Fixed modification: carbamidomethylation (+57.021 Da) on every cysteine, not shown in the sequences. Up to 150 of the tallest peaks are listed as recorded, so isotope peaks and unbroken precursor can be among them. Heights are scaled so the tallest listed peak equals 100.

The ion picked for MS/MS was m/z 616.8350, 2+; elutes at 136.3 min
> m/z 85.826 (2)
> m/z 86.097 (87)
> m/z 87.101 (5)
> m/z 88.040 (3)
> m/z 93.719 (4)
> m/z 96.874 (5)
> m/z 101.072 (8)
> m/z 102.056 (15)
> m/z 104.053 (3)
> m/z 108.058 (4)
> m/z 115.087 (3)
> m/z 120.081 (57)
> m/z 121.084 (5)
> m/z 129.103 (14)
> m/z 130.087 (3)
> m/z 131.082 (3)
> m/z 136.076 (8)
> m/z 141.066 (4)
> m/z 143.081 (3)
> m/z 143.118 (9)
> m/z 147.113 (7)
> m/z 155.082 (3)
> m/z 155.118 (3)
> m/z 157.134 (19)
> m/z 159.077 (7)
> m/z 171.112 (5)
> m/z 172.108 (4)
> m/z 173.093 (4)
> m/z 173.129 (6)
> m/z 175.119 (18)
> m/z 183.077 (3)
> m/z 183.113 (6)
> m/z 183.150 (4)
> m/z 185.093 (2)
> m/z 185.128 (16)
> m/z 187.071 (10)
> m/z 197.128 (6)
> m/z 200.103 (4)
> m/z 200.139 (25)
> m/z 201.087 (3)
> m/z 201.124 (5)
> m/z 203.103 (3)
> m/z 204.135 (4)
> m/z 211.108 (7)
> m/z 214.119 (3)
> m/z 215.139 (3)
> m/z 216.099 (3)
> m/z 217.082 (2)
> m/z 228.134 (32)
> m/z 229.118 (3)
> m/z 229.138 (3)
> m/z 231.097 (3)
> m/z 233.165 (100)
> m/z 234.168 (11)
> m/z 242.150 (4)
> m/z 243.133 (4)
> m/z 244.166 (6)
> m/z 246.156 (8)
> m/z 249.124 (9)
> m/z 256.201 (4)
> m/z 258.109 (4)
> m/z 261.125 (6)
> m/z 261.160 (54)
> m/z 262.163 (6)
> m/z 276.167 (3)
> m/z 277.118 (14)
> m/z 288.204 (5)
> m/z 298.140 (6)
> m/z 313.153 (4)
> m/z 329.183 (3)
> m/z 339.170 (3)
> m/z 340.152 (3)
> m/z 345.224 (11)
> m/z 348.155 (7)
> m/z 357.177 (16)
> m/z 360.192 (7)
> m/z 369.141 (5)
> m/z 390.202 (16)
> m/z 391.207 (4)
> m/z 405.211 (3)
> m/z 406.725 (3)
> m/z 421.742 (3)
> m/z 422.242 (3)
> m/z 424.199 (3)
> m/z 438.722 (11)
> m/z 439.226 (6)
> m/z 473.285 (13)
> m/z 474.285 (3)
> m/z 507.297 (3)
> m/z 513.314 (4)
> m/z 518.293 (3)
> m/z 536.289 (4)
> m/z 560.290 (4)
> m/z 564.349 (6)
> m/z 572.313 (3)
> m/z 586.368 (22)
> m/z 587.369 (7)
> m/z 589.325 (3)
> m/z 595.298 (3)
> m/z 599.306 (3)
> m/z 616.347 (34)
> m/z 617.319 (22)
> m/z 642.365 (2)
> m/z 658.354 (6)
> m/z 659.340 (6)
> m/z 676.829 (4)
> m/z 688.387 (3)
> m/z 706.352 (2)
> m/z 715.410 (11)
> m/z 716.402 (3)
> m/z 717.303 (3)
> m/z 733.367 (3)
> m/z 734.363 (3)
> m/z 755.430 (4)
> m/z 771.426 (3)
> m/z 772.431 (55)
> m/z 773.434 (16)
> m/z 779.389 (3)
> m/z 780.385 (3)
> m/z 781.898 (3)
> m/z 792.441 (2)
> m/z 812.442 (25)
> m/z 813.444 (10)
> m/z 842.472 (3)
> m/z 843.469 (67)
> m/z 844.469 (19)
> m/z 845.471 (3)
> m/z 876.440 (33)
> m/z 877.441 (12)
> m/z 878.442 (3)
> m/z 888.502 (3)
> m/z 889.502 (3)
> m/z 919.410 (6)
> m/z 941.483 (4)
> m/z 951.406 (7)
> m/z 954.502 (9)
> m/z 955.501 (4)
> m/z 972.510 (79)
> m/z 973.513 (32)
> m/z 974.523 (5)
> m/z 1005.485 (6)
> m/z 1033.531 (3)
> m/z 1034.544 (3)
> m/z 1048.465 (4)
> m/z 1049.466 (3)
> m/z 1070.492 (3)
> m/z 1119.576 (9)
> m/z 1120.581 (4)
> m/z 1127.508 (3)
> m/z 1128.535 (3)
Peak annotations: y1 = 175.119, y2 = 246.156, y3 = 345.224, y4 = 473.285, y5 = 586.368, y6 = 715.410, y7 = 772.431, y8 = 843.469, y8(2+) = 422.242, y9 = 972.510, y10 = 1119.576, y10(2+) = 560.290, b2 = 261.160, b3 = 390.202, y9-H2O = 954.502, a2 = 233.165, int. VA-CO = 143.118, int. GE-CO = 159.077, int. VA = 171.112, int. EA-CO = 173.093, int. EA-H2O = 183.077, int. GE = 187.071, int. QV-CO = 200.139, int. EA = 201.087, int. EL-CO = 215.139, int. QV = 228.134, int. LQ = 242.150, int. EL = 243.133, int. FE-CO = 249.124, int. EAG = 258.109, int. FE = 277.118, int. FEA = 348.155, immonium L/I = 86.097, immonium Q = 101.072, immonium E = 102.056, immonium F = 120.081, immonium L/I M+1 = 87.101, immonium F M+1 = 121.084, int. QV M+1 = 229.138, a2 M+1 = 234.168, b2 M+1 = 262.163, b3 M+1 = 391.207, y4 M+1 = 474.285, y5 M+1 = 587.369, y7 M+1 = 773.434, y8 M+1 = 844.469, y8 M+2 = 845.471, y9-H2O M+1 = 955.501, y9 M+1 = 973.513, y9 M+2 = 974.523, y10 M+1 = 1120.581
Putative peptide: LFEAGELQVAR (99%)
Calculated monoisotopic mass: 1231.6561 Da
Precursor error: -0.5 ppm
Cleavages seen: 10 of 10
Order taken from the database: none

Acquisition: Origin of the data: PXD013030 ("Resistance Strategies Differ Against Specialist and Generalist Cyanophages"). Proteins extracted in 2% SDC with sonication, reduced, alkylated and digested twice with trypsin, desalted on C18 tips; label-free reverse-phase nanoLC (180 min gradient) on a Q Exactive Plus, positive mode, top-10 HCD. Experimental condition: organism: Synechococcus; treatment: cyanophage infection. Proteins were cut into peptides with trypsin. These are HCD spectra.